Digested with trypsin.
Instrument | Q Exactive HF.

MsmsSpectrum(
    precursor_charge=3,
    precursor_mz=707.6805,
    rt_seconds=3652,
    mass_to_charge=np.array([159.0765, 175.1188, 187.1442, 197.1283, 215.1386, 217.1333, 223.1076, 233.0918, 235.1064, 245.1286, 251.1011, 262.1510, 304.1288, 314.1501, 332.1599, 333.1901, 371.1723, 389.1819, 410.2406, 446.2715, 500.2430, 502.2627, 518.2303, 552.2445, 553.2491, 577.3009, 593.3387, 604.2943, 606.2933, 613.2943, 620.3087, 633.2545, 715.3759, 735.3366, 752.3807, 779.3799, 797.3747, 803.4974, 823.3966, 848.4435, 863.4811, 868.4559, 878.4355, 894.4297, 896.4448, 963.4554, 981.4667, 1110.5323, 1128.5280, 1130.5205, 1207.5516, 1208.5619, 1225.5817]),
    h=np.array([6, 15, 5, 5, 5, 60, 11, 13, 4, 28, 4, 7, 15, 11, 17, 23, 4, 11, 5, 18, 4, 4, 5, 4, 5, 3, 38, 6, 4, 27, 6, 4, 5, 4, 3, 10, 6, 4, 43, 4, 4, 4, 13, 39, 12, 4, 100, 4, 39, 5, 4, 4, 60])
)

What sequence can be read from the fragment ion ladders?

The neutral mass of the precursor (m/z 707.6805, 3+) is 2120.020 Da.

The y series is read from the C-terminus and starts from water plus a proton (19.018):
y1 175.1188: +156.1010 = R
y2 262.1510: +87.0322 = S
y3 333.1901: +71.0391 = A
y4 446.2715: +113.0814 = L/I
y5 593.3387: +147.0672 = F
y7 823.3966: +230.0579 = a mass that would fit D + D
y8 894.4297: +71.0331 = A
y9 981.4667: +87.0370 = S
y10 1128.5280: +147.0613 = F
y11 1225.5817: +97.0537 = P
Last y ion to whole peptide (MH+): 895.45 = unidentified residues

The b ions, taken from the N-terminus, build up from a proton (1.007):
b2 251.1011: +250.0938 = possibly S + Y (order not shown)
b? 797.3747: +546.2736 = unidentified residues
b? 896.4448: +99.0701 = V

So far the sequence reads {250.0938}{546.2736}VPFSA{230.0579}FLASR, with masses in place of the unread parts. Leu and Ile weigh the same, so both are written L.

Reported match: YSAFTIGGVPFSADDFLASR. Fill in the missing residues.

250.0938 Da is YS, whose residues add up to 250.095.
546.2736 Da is AFTIGG, whose residues add up to 546.280.
230.0579 Da is DD, whose residues add up to 230.054.
The whole peptide comes to 2120.021 Da, against 2120.020 measured.

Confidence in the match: firm
What each peak is:
| m/z | ion |
|---|---|
| 159.08 | int. SA |
| 175.12 | y1 |
| 187.14 | int. TI-28 |
| 197.13 | int. VP |
| 215.14 | int. TI |
| 217.13 | int. PF-28 |
| 223.11 | a2 |
| 233.09 | b2-18 |
| 235.11 | int. FS |
| 245.13 | int. PF |
| 251.10 | b2 |
| 262.15 | y2 |
| 304.13 | b3-18 |
| 314.15 | int. PFS-18 |
| 332.16 | int. PFS |
| 333.19 | y3 |
| 446.27 | y4 |
| 552.24 | b5-18 |
| 593.34 | y5 |
| 604.29 | y11-18^2+ |
| 613.29 | y11^2+ |
| 633.25 | int. PFSADD |
| 779.38 | b8-18 |
| 797.37 | b8 |
| 823.40 | y7 |
| 868.46 | a9 |
| 878.44 | b9-18 |
| 894.43 | y8 |
| 896.44 | b9 |
| 963.46 | y9-18 |
| 981.47 | y9 |
| 1110.53 | y10-18 |
| 1128.53 | y10 |
| 1208.56 | y11-17 |
| 1225.58 | y11 |